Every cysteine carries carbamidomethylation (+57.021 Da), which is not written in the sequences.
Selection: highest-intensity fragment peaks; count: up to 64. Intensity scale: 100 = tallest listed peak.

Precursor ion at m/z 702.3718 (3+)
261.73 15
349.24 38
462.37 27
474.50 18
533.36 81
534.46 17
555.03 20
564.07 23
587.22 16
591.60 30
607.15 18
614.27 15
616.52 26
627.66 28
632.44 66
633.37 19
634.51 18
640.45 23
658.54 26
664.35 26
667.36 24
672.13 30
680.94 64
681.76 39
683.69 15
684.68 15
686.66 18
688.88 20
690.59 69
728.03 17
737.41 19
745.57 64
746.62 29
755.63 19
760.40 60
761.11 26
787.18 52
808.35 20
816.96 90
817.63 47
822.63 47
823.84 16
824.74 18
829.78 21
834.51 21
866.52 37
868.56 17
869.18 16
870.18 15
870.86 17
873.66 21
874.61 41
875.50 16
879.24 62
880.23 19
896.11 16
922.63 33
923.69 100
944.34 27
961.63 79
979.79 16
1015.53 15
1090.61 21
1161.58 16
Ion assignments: y3 349.24; y4 462.37; y5 533.36; y6 632.44; y7 745.57; y8 874.61; y9 961.63; y10 1090.61; y11 1161.58; y17++ 896.11; b7 760.40; b8 873.66; b10 1015.53; b12++ 616.52; b13++ 680.94; b14++ 737.41; b15++ 787.18; b16++ 822.63; b17++ 879.24; b18++ 922.63; b11-H2O++ 564.07; b13-H2O++ 672.13; y5 isotope 534.46; y6 isotope 633.37; y7 isotope 746.62; y8 isotope 875.50
Interpretation: DAKDKTTIAAESEIVALSDK
Chance of being right: 0.99
Molecular formula: C89H153N23O35 | Calculated mass: 2104.0899 Da | Precursor error: +1.7 ppm | Matched intensity: 49% | Organism: Rhizobium leguminosarum | Neutral mass: 2104.094 Da | Order taken from the database: D1-K3, D4-T7, D19-K20

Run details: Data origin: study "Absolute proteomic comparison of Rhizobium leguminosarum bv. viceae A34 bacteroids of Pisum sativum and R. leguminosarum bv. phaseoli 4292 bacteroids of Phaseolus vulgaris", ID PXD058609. Experimental condition: material: root nodule bacteroids. Cleaved with trypsin. These are CID spectra acquired on LTQ Orbitrap. Expect fragment mass errors of up to 0.5 m/z.